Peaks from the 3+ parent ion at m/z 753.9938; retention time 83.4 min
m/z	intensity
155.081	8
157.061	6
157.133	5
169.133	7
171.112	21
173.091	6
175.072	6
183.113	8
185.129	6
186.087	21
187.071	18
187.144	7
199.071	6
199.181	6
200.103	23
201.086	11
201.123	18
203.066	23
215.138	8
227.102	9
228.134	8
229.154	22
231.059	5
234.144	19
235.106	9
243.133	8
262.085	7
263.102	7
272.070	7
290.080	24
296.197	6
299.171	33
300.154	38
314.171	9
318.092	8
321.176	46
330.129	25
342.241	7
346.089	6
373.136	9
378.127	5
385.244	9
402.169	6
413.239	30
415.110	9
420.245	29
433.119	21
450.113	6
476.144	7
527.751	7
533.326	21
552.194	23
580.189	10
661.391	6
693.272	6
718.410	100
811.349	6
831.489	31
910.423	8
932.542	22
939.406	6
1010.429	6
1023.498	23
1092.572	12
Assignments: 234.144 (y2); 321.176 (y3); 420.245 (y4); 533.326 (y5); 661.391 (y6); 718.410 (y7); 831.489 (y8); 932.542 (y9); 1092.572 (y10); 203.066 (b2); 318.092 (b3); 433.119 (b4); 580.189 (b5); 693.272 (b6); 415.110 (b4-H2O); 175.072 (a2); 552.194 (a5); 299.171 (int. LGQ); 300.154 (int. LGE); 346.089 (int. DDD); 378.127 (int. DDF); 450.113 (int. C[Carbamidomethyl]EC[Carbamidomethyl]); 476.144 (int. GEC[Carbamidomethyl]E)
Top hit: SDDDFLGEC[Carbamidomethyl]EC[Carbamidomethyl]TLGQIVSSK
ID confidence: 99%
Alternatives: none in contention
Theoretical neutral mass: 2258.9671 Da
Error: -3.3 ppm
Matched intensity: 52%
From protein: Copine-3 (CPNE3, O75131)
Residues the ladder does not order: S1-D2, G7-E10, S19-K20

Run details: Source species: Homo sapiens. Experimental condition: clinical group: rheumatoid arthritis; material: CD14+ monocytes; treatment: tocilizumab; time: 4 months; method: LC-MS/MS Q Exactive. Note that fragmentation was by HCD.